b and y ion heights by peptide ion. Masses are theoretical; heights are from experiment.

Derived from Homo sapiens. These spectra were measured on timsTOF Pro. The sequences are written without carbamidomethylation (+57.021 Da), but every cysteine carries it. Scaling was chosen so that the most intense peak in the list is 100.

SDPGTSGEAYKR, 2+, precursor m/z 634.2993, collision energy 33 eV
466.277		39 <y3>
723.378		55 <y6>
810.410		100 <y7>
911.458		47 <y8>
968.480		35 <y9>
1065.532		65 <y10>

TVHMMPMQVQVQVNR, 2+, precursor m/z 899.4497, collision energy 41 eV
289.162		7 <y2>
338.182		90 <b3>
388.230		6 <y3>
469.223		38 <b4>
516.289		23 <y4>
600.263		63 <b5>
615.357		16 <y5>
697.316		7 <b6>
743.416		22 <y6>
828.357		5 <b7>
842.484		19 <y7>
956.415		8 <b8>
970.543		16 <y8>
1055.484		9 <b9>
1101.583		8 <y9>
1183.542		5 <b10>
1198.636		100 <y10>
1282.610		4 <b11>
1329.677		24 <y11>
1410.669		5 <b12>
1460.717		9 <y12>
1509.737		2 <b13>
1597.776		3 <y13>
1623.780		4 <b14>
1696.844		4 <y14>

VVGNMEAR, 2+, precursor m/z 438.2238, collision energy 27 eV
246.156		100 <y2>
256.166		74 <b3>
375.199		42 <y3>
501.249		46 <b5>
506.239		39 <y4>
620.282		31 <y5>
677.304		82 <y6>
776.372		46 <y7>

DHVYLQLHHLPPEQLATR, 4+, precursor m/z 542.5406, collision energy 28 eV
253.093		69 <b2>
347.204		7 <y3>
352.162		60 <b3>
407.725		86 <y7++>
456.251		69 <y8++>
460.288		85 <y4>
515.225		6 <b4>
572.288		100 <b9++>
588.346		66 <y5>
628.309		72 <b5>
628.830		91 <b10++>
677.357		42 <b11++>
717.389		14 <y6>
756.367		49 <b6>
790.404		56 <b13++>
814.442		73 <y7>
869.452		60 <b7>
1006.510		59 <b8>
1024.579		36 <y9>
1143.569		52 <b9>